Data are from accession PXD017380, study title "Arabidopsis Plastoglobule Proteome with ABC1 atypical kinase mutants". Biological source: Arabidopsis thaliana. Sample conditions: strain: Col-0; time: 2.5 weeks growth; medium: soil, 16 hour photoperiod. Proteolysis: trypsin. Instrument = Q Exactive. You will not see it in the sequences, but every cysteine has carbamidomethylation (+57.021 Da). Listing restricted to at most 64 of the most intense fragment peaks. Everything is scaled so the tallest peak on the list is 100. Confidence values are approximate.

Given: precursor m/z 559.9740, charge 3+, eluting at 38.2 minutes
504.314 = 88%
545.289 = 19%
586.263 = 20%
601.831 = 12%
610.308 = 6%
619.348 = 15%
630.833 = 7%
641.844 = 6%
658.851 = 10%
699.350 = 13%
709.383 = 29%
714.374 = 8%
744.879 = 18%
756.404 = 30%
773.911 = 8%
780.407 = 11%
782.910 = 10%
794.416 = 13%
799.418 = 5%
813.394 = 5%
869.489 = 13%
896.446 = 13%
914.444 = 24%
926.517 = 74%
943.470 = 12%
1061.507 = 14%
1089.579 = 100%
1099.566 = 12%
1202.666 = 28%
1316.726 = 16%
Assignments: 1089.579 (y9), 504.314 (y4), 926.517 (y8), 756.404 (y6), 709.383 (y12(2+)), 1202.666 (y10), 545.289 (y9(2+)), 1316.726 (y11), 619.348 (y5), 869.489 (y7), 601.831 (y10(2+)), 782.910 (y13(2+)), 658.851 (y11(2+)), 773.911 (y13-18(2+))
Potential peptides:
1) IFTNLYGLHDPFLK	firm
Mods: none
Mass error: +4.5 ppm
Intensity explained: 71%
Bond coverage: 10 of 13
Protein match: NADH dehydrogenase [ubiquinone] flavoprotein 1, mitochondrial (At5g08530, Q9FNN5)
Measured neutral mass: 1676.900 Da
Order not fixed by the main ion series: P11-K14